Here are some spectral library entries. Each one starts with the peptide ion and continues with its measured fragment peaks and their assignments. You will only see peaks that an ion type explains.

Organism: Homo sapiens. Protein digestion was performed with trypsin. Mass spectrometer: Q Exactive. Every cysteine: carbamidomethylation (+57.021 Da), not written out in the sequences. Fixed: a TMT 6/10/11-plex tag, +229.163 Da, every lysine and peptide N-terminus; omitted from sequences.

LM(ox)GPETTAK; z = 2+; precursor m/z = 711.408
230.1698 100 intact tag
284.1225 5 int(GPE)
315.2592 34 a(1)+
343.2534 33 b(1)+
376.2753 26 y(1)+
426.2901 9 b(2)-CH4SO+
447.3122 23 y(2)+
483.3131 10 b(3)-CH4SO+
490.2910 7 b(2)+
548.3597 24 y(3)+
644.3687 9 b(4)+
649.4076 17 y(4)+
679.4081 57 precursor-CH4SO++
709.4061 9 b(5)-CH4SO+
875.5015 18 y(6)+
932.5261 20 y(7)+
982.5330 5 b(8)-CH4SO+
1015.5603 21 y(8)-CH4SO+
Confidence in the match: very high